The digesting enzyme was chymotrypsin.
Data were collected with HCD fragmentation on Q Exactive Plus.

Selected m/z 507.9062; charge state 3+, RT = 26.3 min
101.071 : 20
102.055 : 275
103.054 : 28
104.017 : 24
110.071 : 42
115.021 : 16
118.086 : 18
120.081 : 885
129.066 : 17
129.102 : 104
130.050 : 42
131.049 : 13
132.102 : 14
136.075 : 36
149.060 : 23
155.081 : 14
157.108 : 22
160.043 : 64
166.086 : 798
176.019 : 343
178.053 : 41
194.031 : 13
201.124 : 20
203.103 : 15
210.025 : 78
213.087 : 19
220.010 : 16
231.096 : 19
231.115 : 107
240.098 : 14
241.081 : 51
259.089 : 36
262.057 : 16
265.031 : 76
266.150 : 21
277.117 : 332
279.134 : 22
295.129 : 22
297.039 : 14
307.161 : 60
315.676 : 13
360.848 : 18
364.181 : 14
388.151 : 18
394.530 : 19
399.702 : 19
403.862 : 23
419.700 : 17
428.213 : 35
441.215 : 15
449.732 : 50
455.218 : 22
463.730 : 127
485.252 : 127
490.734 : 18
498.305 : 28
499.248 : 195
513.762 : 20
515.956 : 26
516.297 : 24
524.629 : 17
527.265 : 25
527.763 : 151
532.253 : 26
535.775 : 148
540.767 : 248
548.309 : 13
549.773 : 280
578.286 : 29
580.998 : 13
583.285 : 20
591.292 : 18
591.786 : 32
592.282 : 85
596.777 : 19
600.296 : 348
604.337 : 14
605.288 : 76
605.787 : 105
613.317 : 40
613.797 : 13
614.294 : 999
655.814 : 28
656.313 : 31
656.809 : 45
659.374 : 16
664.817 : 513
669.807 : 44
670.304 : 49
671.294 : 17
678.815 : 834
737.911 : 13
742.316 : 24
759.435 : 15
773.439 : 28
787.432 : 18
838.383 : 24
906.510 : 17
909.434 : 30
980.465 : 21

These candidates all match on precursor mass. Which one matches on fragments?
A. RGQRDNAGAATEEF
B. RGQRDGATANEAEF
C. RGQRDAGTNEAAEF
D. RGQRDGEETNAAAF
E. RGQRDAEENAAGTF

Candidate A. The counts of b and y ions that match are 12 for A, 6 for B, 6 for C, 4 for D and 4 for E.

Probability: 99%
Annotated peaks:
  614.294 b12++
  120.081 imm(F)
  678.815 b13++
  166.086 y1
  277.117 y2-H2O
  549.773 b11++
  102.055 imm(E)
  540.767 b11-H2O++
  499.248 b10++
  463.730 b9++
  605.787 b12-H2O++ M+1
  605.288 b12-H2O++
  307.161 b5++
  670.304 b13-NH3++
  669.807 b13-H2O++
  613.317 b5
  428.213 b8++
  909.434 b9-NH3
  838.383 b8-NH3
  455.218 b9-NH3++
  295.129 y2
  980.465 b10-NH3
  101.071 imm(Q)
  399.702 b7++
  213.087 int. TE-H2O
  231.096 int. TE
  490.734 b10-NH3++
  419.700 b8-NH3++
  129.066 int. AG
  203.103 int. TE-CO
  364.181 b6++